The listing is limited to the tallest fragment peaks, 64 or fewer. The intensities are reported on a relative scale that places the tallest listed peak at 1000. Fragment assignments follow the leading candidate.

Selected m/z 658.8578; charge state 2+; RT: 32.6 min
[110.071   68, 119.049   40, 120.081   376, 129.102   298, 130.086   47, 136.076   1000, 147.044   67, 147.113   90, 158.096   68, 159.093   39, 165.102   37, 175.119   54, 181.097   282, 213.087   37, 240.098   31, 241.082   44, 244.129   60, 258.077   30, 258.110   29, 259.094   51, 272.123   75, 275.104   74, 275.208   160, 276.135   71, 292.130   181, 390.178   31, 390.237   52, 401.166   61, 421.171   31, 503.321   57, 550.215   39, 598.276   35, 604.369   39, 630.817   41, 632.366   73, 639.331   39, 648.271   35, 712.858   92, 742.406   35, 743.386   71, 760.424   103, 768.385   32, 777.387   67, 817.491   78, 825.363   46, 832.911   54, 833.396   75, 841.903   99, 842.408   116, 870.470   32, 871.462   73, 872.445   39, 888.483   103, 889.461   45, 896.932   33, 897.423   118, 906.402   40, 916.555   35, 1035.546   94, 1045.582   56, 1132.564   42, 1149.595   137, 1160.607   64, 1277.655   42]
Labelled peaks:
y1	147.113
y6	604.369
y8	817.491
y9	916.555
y10	1045.582
y11	1160.607
b2	272.123
b3	401.166
y1-NH3	130.086
a1	129.102
a2	244.129
Proposed peptide: [Carbamidomethyl]-VDEVNVSSAVLK [likely, 70%]

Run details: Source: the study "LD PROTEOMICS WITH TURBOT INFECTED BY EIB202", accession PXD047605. The sample comes from Scophthalmus maximus. Sample details: material: liver lipid droplets; time: 48 hours post-injection; treatment: PBS injection (control). Proteolytic enzyme: trypsin. Peptides were fragmented with HCD and the spectra were recorded on Q Exactive HF.